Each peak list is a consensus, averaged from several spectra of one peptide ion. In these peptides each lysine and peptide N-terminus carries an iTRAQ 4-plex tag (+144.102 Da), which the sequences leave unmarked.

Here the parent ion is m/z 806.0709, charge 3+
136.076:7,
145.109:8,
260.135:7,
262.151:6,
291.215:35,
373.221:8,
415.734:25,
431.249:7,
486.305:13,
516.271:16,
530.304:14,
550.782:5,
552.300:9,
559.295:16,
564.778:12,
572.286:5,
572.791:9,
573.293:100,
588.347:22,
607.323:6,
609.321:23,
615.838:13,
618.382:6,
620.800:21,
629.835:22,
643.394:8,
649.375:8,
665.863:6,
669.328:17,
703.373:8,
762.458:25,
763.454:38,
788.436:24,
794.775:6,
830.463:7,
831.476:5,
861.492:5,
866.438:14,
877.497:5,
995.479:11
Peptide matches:
#1 NSKPDSNNIYEYDSNVIR, 99%
Calculated mass: 2415.1910 Da
Explained intensity: 43%
Cleavages seen: 9 of 17
Identified fragments:
136.076:7 imm. Y,
145.109:8 whole tag,
260.135:7 unknown,
262.151:6 unknown,
291.215:35 unknown,
373.221:8 unknown,
415.734:25 b5^2,
431.249:7 unknown,
486.305:13 unknown,
516.271:16 b7^2,
530.304:14 unknown,
550.782:5 unknown,
552.300:9 unknown,
559.295:16 unknown,
564.778:12 b8-NH3^2,
572.286:5 unknown,
572.791:9 unknown,
573.293:100 b8^2,
588.347:22 y5,
607.323:6 unknown,
609.321:23 unknown,
615.838:13 unknown,
618.382:6 b3,
620.800:21 unknown,
629.835:22 b9^2,
643.394:8 unknown,
649.375:8 unknown,
665.863:6 unknown,
669.328:17 unknown,
703.373:8 y6,
762.458:25 unknown,
763.454:38 unknown,
788.436:24 unknown,
794.775:6 unknown,
830.463:7 b5,
831.476:5 b5 M+1,
861.492:5 unknown,
866.438:14 y7,
877.497:5 unknown,
995.479:11 y8

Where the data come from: Sampled organism(s): Plasmodium falciparum. Fragmentation was carried out by HCD.